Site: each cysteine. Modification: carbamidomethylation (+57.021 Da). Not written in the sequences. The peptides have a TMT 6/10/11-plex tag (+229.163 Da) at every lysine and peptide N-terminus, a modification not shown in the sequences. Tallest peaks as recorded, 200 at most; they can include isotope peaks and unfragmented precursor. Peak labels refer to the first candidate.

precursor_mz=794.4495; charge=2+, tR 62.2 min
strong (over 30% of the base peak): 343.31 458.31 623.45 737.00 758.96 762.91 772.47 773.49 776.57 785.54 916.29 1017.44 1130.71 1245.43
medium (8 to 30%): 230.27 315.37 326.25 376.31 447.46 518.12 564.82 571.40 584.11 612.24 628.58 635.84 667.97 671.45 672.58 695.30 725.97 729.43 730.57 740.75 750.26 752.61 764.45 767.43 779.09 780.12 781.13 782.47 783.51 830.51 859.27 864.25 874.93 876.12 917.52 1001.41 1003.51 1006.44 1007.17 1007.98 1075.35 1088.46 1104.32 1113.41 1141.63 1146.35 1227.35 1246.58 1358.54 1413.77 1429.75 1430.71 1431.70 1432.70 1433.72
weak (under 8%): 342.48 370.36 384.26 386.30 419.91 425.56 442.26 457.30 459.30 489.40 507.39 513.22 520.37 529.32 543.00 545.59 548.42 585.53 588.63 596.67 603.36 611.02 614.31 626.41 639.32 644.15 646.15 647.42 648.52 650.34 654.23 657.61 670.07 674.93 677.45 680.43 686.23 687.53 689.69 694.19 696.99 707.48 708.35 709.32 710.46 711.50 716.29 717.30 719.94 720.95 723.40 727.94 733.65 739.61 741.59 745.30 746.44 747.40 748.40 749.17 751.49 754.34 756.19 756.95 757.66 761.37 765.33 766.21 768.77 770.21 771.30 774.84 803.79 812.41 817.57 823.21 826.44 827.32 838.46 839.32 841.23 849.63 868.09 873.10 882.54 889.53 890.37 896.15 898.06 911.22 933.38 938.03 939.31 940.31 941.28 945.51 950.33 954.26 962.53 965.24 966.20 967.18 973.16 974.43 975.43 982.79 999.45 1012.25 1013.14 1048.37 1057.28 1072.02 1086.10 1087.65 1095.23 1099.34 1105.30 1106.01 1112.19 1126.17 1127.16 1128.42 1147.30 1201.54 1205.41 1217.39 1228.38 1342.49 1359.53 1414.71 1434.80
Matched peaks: y4 = 442.26; y7 = 671.45; y9 = 859.27; y10 = 916.29; y11 = 1017.44; y12 = 1130.71; y13 = 1245.43; y13(2+) = 623.45; b2 = 458.31; b3 = 571.40; b4 = 672.58; b5 = 729.43; b6 = 830.51; b13 = 1413.77; y3-NH3 = 326.25; b5-H2O = 711.50; b6-H2O = 812.41; a1 = 315.37; y3 or b1 = 343.31; p-H2O(2+) = 785.54; b2+i = 459.30; y13+i = 1246.58; b13+i = 1414.71
Suggested sequence: LDLTGTSGTAVPAR (99%)
Calculated mass: 1586.8831 Da
Precursor error: +0.9 ppm
Share of listed intensity explained: 29%
Bond coverage: 9 of 13
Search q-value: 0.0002
Precursor neutral mass: 1586.884 Da
Order not shown by the fragments: G8-A10, V11-A13

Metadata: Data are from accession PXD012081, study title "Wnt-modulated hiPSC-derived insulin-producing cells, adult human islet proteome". The sample material stems from Homo sapiens. Recorded for this sample: run type: fraction series; material: hiPSC-derived pancreatic endocrine cells and adult pancreatic islets (mixed in TMT pool); extract: basic pH reversed-phase peptide fraction. Digestion of the proteins employed trypsin. Acquisition: CID on Orbitrap Fusion. Fragment tolerance: 0.5 m/z.